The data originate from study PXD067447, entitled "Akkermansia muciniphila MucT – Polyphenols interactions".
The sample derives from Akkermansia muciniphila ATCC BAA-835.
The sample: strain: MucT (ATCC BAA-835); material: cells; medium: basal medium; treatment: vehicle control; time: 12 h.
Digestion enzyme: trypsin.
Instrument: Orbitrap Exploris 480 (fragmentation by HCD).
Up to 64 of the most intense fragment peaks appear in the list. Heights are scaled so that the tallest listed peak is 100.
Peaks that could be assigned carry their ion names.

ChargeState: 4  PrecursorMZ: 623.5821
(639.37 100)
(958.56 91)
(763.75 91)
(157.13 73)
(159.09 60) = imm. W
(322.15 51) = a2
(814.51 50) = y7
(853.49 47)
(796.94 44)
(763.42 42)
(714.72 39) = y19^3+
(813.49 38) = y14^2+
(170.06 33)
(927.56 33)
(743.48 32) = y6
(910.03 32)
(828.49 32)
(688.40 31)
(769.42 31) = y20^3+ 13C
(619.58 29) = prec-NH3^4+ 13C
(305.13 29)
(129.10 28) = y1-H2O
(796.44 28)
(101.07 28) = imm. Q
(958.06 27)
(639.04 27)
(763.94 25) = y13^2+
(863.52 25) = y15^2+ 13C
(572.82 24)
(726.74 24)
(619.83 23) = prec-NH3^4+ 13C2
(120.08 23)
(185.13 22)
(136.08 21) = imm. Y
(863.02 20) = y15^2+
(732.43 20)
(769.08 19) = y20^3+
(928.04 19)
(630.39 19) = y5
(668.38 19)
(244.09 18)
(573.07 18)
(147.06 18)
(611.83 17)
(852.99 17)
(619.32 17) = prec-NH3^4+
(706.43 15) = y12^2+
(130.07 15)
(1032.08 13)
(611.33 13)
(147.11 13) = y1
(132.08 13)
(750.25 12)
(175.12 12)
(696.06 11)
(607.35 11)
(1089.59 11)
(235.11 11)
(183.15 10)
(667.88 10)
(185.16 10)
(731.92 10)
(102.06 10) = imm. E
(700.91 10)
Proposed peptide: WYGGC[Propionamide]EVVDKVEQLAIDRVLK [more likely than not]